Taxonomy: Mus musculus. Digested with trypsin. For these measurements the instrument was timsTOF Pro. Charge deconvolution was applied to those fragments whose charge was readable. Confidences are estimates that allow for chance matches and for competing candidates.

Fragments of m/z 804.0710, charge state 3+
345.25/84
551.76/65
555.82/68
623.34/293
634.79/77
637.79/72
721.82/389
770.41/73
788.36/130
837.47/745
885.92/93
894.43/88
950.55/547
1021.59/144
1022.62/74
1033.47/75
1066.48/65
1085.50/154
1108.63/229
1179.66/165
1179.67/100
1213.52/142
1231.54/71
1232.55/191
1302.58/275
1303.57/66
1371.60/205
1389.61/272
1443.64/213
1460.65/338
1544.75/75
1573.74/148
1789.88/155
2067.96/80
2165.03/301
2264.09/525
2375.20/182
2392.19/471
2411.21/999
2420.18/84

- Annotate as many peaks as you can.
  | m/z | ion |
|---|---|
| 345.25 | y(3) |
| 623.34 | y(5) |
| 837.47 | y(6) |
| 950.55 | y(7) |
| 1021.59 | y(8) |
| 1108.63 | y(9) |
| 1179.66 | y(10) |
| 1231.54 | b(11) |
| 1302.58 | b(12) |
| 1389.61 | b(13) |
| 1460.65 | b(14) |
| 1573.74 | b(15) |
| 894.43 | b(16)++ |
| 1033.47 | b(18)++ |
| 2165.03 | b(19) |
| 2264.09 | b(20) |
| 1213.52 | b(11)-H2O |
| 1371.60 | b(13)-H2O |
| 1443.64 | b(14)-NH3 |
| 721.82 | b(14)-H2O++ |
| 885.92 | b(16)-NH3++ |

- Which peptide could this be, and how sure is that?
  * FHVMDVQGSTEASAIK(hib)DYVVK | fairly confident, 90%

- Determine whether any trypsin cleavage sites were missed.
  No.

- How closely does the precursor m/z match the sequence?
  Referenced to the computed m/z of 804.0701, the error is +1.1 ppm.

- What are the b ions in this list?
  b11, b12, b13, b14, b15, b16, b18, b19 and b20.